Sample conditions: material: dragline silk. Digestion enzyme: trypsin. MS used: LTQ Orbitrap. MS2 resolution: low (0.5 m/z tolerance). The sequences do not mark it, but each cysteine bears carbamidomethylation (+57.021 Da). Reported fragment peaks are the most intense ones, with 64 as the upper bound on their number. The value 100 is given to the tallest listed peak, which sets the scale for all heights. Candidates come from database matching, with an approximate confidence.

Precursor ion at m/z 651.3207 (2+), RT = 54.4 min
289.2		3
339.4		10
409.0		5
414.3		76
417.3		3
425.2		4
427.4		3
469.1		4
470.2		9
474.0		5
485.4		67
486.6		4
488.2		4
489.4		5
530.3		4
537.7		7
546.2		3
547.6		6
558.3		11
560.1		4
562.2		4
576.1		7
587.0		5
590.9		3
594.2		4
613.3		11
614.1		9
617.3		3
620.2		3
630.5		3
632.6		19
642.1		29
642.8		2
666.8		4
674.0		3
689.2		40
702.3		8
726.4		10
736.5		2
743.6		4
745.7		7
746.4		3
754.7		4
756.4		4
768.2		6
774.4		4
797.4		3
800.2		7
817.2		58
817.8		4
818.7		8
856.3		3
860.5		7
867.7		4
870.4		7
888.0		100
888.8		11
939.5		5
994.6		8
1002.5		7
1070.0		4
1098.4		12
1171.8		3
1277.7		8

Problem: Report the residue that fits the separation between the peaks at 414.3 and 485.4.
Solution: The step is 71.1; alanine (A) has residue mass 71.0 and matches it.

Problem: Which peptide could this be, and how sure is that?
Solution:
1) VGCCVIGAAPLQG - almost certain, 98%

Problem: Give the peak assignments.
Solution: a3 (289.2), y4 (414.3), y5 (485.4), y5 iso1 (486.6), b5-H2O (558.3), b5 (576.1), y7 (613.3), parent-H2O++ (642.1), b6 (689.2), y8 (726.4), b7 (746.4), b8 (817.2), b9-H2O (870.4), b11 (1098.4)

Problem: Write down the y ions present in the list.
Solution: y4, y5, y7 and y8.

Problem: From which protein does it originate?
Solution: Superoxide dismutase [Cu-Zn] (Sod1, A0A8X6NF79), residues 177 to 189.

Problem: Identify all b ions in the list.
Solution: b5, b6, b7, b8 and b11.